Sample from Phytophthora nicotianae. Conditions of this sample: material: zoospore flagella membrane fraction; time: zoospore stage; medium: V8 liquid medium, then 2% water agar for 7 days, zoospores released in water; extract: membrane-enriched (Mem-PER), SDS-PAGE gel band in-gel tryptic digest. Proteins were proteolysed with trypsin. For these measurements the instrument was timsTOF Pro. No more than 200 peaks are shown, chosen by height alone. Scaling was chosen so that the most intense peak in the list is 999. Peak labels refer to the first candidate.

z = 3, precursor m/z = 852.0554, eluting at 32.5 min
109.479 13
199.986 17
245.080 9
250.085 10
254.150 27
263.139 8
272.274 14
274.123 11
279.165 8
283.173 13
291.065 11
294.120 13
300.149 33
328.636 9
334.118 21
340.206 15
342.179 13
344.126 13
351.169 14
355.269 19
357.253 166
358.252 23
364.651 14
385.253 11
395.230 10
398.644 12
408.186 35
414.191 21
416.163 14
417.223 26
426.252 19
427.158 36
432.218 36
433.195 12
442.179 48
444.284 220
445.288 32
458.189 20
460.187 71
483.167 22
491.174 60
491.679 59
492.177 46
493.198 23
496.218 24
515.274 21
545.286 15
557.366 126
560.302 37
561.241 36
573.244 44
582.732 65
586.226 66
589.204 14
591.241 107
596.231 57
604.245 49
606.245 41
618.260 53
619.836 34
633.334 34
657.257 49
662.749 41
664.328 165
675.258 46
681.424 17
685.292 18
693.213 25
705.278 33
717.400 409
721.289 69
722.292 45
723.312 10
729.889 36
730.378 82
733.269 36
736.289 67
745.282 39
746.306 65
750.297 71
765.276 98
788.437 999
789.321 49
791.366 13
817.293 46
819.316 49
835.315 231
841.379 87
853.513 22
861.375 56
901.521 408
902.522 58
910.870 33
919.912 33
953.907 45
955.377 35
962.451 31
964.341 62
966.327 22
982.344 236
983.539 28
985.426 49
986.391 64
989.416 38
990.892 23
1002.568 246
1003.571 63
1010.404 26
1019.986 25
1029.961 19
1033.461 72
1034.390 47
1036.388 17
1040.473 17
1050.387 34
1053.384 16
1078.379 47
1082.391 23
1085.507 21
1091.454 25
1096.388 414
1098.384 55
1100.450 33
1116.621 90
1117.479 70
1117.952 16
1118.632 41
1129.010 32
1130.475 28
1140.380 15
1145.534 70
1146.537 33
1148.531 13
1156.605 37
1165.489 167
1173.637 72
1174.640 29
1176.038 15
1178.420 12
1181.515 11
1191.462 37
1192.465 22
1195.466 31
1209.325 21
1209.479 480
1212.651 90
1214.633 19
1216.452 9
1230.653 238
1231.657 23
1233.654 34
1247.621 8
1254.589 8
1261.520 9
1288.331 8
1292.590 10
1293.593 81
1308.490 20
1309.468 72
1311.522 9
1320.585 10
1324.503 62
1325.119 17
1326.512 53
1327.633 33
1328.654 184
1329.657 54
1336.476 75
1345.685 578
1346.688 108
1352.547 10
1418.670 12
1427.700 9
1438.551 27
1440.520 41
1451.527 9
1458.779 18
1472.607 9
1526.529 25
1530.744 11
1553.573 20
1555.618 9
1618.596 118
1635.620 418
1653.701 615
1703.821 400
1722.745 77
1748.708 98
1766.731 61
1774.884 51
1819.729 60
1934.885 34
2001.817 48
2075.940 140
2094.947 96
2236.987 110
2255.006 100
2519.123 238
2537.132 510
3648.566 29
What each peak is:
357.253 y3 +PIK
444.284 y4 +S
557.366 y5 +L
717.400 y6 +C(cam)
788.437 y7 +A
901.521 y8 +L
1002.568 y9 +T
1116.621 y10 +N
1173.637 y11 +G
1230.653 y12 +G
1345.685 y13 +D
1458.779 y14 +I
729.889 y14++
2094.947 y20
2255.006 y21 +C(cam)
460.187 b4
604.245 b6 +GS
835.315 b8 +C(cam)A
982.344 b9 +M(ox)
1096.388 b10 +N
1209.479 b11 +I
1324.503 b12 +D
1438.551 b14 +GG
1766.731 b17 +NTL
1156.605 y11-NH3
1212.651 y12-H2O
1328.654 y13-NH3
2236.987 y21-H2O
1176.038 y22-NH3++
442.179 b4-H2O
586.226 b6-H2O
817.293 b8-H2O
964.341 b9-H2O
1078.379 b10-H2O
1191.462 b11-H2O
1635.620 b16-H2O
1748.708 b17-H2O
1819.729 b18-H2O
274.123 internal IC(cam)
445.288 y4 isotope
902.522 y8 isotope
1003.571 y9 isotope
1174.640 y11 isotope
1192.465 b11-H2O isotope
1231.657 y12 isotope
1329.657 y13-NH3 isotope
1346.688 y13 isotope
Match: EGIC(cam)GSC(cam)AM(ox)NIDGGNTLAC(cam)LSPIK
Confidence: 0.99
Modifications: carbamidomethylation on C4, carbamidomethylation on C7, oxidation on M9 and carbamidomethylation on C19; Elemental formula: C102H172N30O38S4; Theoretical neutral mass: 2553.1332 Da; Precursor error: +4.4 ppm; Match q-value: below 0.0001; Residues the ladder does not order: E1-I3, G5-S6, C7-A8, P22-K24